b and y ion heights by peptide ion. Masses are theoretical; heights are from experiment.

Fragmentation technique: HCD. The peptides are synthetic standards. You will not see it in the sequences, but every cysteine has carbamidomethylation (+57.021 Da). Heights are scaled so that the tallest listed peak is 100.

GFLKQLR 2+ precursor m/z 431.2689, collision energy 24
175.119 8 "y1"
205.097 42 "b2"
272.682 8 "y4++"
288.203 8 "y2"
329.224 75 "y5++"
402.758 17 "y6++"
416.262 58 "y3"
544.357 100 "y4"
657.441 67 "y5"

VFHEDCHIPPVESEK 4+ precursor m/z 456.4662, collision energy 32
147.113 41 "y1"
276.155 14 "y2"
363.187 42 "y3"
393.206 8 "y7++"
463.185 100 "b7++"
492.230 71 "y4"
519.727 98 "b8++"
568.253 43 "b9++"
591.298 16 "y5"
628.273 11 "b5"
688.351 10 "y6"
785.404 19 "y7"
788.303 15 "b6"
925.362 39 "b7"
1038.446 11 "b8"

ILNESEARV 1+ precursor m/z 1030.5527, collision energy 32
227.175 10 "b2"
274.187 7 "y2"
341.218 24 "b3"
345.224 100 "y3"
470.261 26 "b4"
561.299 88 "y5"
686.336 11 "b6"
690.342 14 "y6"
757.373 7 "b7"
804.385 6 "y7"
913.474 55 "b8"
917.469 10 "y8"

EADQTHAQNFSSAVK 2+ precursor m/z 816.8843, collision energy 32
147.113 76 "y1"
201.087 11 "b2"
246.181 60 "y2"
316.114 6 "b3"
317.218 19 "y3"
404.250 27 "y4"
444.173 11 "b4"
491.282 30 "y5"
498.212 9 "b9++"
544.778 47 "y10++"
545.220 14 "b5"
571.747 21 "b10++"
595.302 25 "y11++"
615.263 11 "b11++"
638.351 19 "y6"
659.331 21 "y12++"
682.279 33 "b6"
716.844 39 "y13++"
743.831 4 "b14++"
753.316 31 "b7"
880.452 45 "y8"
881.375 20 "b8"
951.489 100 "y9"
995.418 20 "b9"
1088.548 79 "y10"
1142.486 18 "b10"
1189.596 36 "y11"
1229.518 7 "b11"
1316.550 10 "b12"
1387.587 23 "b13"
1486.656 23 "b14"

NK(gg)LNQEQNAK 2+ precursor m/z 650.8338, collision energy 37
147.113 26 "y1"
218.150 19 "y2"
332.193 35 "y3"
357.188 59 "b2"
460.251 29 "y4"
470.272 28 "b3"
485.241 8 "b7++"
584.315 3 "b4"
589.294 33 "y5"
593.812 8 "y9++"
712.374 4 "b5"
717.353 26 "y6"
831.396 93 "y7"
944.480 100 "y8"
969.475 3 "b7"

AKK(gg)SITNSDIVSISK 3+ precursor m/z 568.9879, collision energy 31
147.113 13 "y1"
200.139 12 "b2"
234.145 39 "y2"
323.710 4 "y6++"
347.229 15 "y3"
372.224 12 "b6++"
429.246 12 "b7++"
434.261 67 "y4"
442.277 6 "b3"
472.762 16 "b8++"
529.309 14 "b4"
530.275 26 "b9++"
533.329 100 "y5"
586.817 7 "b10++"
642.393 33 "b5"
646.413 59 "y6"
743.441 20 "b6"
761.440 53 "y7"
848.472 61 "y8"
857.484 8 "b7"
944.516 7 "b8"
962.515 36 "y9"
1059.543 15 "b9"
1063.563 11 "y10"

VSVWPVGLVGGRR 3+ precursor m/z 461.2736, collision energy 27
175.119 3 "y1"
187.108 11 "b2"
357.722 2 "y7++"
407.256 3 "y8++"
445.263 2 "y4"
455.783 100 "y9++"
472.255 2 "b4"
544.331 2 "y5"
548.822 73 "y10++"
598.357 50 "y11++"
641.873 66 "y12++"
714.437 2 "y7"
910.558 2 "y9"

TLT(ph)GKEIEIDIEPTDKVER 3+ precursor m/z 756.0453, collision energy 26
175.119 7 "y1"
215.139 14 "b2"
266.166 5 "y4++"
396.153 7 "b3"
422.730 50 "y7++"
487.251 12 "y8++"
531.325 5 "y4"
543.793 16 "y9++"
590.779 31 "b10++"
646.352 5 "y5"
647.321 10 "b11++"
657.849 8 "y11++"
722.370 8 "y12++"
747.400 44 "y6"
778.912 6 "y13++"
843.433 17 "y14++"
844.452 100 "y7"
935.991 22 "y16++"
952.439 9 "b8"
973.495 20 "y8"
1026.498 6 "y17++"
1065.523 6 "b9"
1086.579 7 "y9"
1180.550 26 "b10"
1201.606 12 "y10"
1422.676 8 "b12"